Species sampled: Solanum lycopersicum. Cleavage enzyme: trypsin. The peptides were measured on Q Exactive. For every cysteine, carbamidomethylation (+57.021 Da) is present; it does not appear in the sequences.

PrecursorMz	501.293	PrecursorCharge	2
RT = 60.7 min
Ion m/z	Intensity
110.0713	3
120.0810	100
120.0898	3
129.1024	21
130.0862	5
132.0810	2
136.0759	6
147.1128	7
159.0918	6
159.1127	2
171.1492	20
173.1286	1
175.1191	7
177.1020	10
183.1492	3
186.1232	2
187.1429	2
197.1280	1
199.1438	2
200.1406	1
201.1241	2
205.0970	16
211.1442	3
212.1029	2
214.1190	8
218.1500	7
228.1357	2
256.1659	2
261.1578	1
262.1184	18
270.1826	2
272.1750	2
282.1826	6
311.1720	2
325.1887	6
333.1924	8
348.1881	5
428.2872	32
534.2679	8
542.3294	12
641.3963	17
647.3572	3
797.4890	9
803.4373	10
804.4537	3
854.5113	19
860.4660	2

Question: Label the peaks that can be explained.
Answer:
* 129.1024 = y1-H2O+
* 130.0862 = y1-NH3+
* 147.1128 = y1+
* 159.0918 = imm W
* 171.1492 = a2+
* 199.1438 = b2+
* 256.1659 = b3+
* 261.1578 = y2+
* 348.1881 = y3+
* 534.2679 = y4+
* 647.3572 = y5+
* 803.4373 = y7+

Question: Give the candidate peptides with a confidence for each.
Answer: VVGVLWSNK (prob. 99%)

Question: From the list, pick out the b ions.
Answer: b2 and b3.

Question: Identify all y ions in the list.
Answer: y1, y2, y3, y4, y5 and y7.

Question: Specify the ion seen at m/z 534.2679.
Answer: Peak m/z 534.2679 -> y4+: the last 4 residues (WSNK), charge 1+.